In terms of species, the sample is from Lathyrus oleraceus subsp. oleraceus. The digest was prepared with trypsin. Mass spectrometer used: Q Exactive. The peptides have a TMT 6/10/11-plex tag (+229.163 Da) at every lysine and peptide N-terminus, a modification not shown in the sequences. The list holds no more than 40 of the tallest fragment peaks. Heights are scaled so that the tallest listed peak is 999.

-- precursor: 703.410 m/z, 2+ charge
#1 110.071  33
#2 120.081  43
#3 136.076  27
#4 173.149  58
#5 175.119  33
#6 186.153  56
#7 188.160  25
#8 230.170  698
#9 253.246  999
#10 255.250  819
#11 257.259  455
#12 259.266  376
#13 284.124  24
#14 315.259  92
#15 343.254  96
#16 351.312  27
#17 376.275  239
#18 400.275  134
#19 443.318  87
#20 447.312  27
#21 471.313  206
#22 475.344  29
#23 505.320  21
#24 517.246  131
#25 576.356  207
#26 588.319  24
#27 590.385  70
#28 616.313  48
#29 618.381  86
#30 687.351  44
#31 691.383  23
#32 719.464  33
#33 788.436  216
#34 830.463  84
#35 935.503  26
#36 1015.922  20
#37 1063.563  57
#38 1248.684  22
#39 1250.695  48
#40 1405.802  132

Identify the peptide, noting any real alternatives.
IGAFPDAEK (99%)

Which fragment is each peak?
* 376.28 = y(1)
* 505.32 = y(2)
* 576.36 = y(3)
* 691.38 = y(4)
* 788.44 = y(5)
* 935.50 = y(6)
* 1063.56 = y(8)
* 343.25 = b(1)
* 400.28 = b(2)
* 471.31 = b(3)
* 618.38 = b(4)
* 830.46 = b(6)
* 315.26 = a(1)
* 443.32 = a(3)
* 590.39 = a(4)
* 1405.80 = prec
* 284.12 = int. PDA
* 120.08 = F immonium
* 230.17 = intact tag

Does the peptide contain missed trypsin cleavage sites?
The peptide contains none.

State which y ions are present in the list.
y1, y2, y3, y4, y5, y6 and y8.

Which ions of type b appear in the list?
b1, b2, b3, b4 and b6.

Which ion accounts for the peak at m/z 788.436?
The identity of the m/z 788.436 peak is y(5): the last 5 residues (PDAEK), charge 1+.